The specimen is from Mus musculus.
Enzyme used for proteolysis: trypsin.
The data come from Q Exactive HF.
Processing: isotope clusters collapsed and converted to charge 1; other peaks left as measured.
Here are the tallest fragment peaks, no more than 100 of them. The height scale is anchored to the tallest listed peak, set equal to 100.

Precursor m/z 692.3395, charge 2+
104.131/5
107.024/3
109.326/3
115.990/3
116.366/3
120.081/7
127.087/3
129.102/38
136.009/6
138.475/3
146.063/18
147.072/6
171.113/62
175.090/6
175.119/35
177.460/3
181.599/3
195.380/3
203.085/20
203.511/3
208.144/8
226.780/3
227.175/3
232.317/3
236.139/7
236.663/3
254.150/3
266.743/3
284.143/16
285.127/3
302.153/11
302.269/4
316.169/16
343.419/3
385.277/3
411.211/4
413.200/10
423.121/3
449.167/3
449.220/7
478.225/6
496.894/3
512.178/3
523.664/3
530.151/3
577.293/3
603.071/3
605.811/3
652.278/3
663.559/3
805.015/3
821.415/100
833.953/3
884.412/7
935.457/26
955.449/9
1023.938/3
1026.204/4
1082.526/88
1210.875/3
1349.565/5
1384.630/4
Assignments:
* 175.119 = y1
* 478.225 = y4
* 577.293 = y5
* 821.415 = y7
* 411.211 = y7^2+
* 935.457 = y8
* 1082.526 = y9
* 605.811 = y10^2+
* 302.153 = b2
* 449.220 = b3
* 284.143 = b2-H2O
* 285.127 = b2-NH3
* 146.063 = a1
* 120.081 = immonium F
Interpretation: (+42.01)-MKFNPFVTSDR (prob. 0.99)
Theoretical neutral mass: 1382.6653 Da
Cleavages seen: 7 of 10
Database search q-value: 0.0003
Protein match: Large ribosomal subunit protein uL24 (Rpl26, P61255)
Position in protein: 1-11
Species: Mus musculus
Neutral mass: 1382.664 Da
Residues the ladder does not order: P5-F6, T8-D10